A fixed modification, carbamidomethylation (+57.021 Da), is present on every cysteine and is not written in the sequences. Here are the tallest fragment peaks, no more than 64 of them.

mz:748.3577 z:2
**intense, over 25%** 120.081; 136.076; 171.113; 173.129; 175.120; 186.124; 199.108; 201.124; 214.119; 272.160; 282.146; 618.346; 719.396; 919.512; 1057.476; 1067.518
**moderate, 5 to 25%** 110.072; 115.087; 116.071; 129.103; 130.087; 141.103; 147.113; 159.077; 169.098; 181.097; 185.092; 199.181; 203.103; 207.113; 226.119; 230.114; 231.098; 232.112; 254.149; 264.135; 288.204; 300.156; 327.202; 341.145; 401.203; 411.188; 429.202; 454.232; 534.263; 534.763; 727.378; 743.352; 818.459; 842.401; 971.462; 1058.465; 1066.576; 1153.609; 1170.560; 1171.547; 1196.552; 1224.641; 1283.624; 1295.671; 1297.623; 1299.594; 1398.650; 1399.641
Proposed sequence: PTTEPQDFYELR, probability 0.99
Mods: none
Formula: C67H98N16O23
Monoisotopic mass: 1494.6991 Da
Mass error: +1.2 ppm
Share of listed intensity explained: 46%
Backbone bonds with an ion: 8 of 11
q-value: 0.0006
Observed mass: 1494.701 Da
Order taken from the database: P5-Q6, F8-E10
Peaks accounted for: 120.08 (Imm-F); 136.08 (Imm-Y); 171.11 (a2); 175.12 (y1); 181.10 (b2-H2O); 185.09 (int TT-H2O); 199.11 (b2); 203.10 (int TT); 226.12 (int PQ); 231.10 (int TE); 272.16 (a3); 282.15 (b3-H2O); 288.20 (y2); 300.16 (b3); 341.15 (int PQD); 401.20 (a4); 411.19 (b4-H2O); 429.20 (b4); 534.26 (y8++); 534.76 (y8++ 13C); 727.38 (y5); 842.40 (y6); 1067.52 (y8); 1196.55 (y9); 1297.62 (y10); 1398.65 (y11)

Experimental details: For digestion, trypsin was used. Fragmentation by HCD.